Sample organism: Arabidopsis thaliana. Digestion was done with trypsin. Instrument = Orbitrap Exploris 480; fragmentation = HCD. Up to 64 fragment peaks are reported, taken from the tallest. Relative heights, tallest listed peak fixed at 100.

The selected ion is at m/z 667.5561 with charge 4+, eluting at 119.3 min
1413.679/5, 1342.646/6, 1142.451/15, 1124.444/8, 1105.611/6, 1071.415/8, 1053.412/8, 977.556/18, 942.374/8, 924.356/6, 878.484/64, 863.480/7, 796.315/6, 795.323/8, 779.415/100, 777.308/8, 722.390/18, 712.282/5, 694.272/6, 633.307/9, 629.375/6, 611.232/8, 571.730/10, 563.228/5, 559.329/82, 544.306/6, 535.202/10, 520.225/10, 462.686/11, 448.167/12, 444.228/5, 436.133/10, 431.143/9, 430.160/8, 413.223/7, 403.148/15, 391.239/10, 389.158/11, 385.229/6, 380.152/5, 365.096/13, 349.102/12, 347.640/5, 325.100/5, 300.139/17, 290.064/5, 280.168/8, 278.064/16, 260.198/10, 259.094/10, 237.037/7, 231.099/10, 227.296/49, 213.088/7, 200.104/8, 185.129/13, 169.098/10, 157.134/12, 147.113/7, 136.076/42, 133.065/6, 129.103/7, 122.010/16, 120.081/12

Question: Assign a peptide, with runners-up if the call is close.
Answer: QAC[Methylthio]VYTTEEAIASC[Methylthio]QVVGYPAMIK 99%

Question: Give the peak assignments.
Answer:
m/z 779.42: y7
m/z 559.33: y5
m/z 878.48: y8
m/z 136.08: imm. Y
m/z 722.39: y6
m/z 977.56: y9
m/z 300.14: PAM internal
m/z 278.06: C[Methylthio]Q internal
m/z 1142.45: b10
m/z 365.10: SC[Methylthio]Q internal
m/z 185.13: AI internal
m/z 448.17: b4
m/z 349.10: b3
m/z 157.13: AI-CO internal
m/z 436.13: ASC[Methylthio]Q internal
m/z 391.24: y3
m/z 260.20: y2
m/z 169.10: PA internal
m/z 231.10: TE internal
m/z 259.09: EE internal
m/z 431.14: b4-NH3
m/z 942.37: b8
m/z 1071.42: b9
m/z 795.32: b7-H2O
m/z 1124.44: b10-H2O
m/z 430.16: b4-H2O
m/z 280.17: y5^2
m/z 611.23: b5
m/z 1053.41: b9-H2O
m/z 200.10: b2
m/z 237.04: SC[Methylthio] internal
m/z 413.22: PAMI internal
m/z 147.11: y1
m/z 129.10: y1-H2O
m/z 213.09: TE-H2O internal
m/z 694.27: b6-H2O
m/z 924.36: b8-H2O
m/z 1105.61: y10
m/z 712.28: b6

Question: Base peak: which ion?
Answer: At m/z 779.415: y7, corresponding to the last 7 residues (GYPAMIK), charge 1+.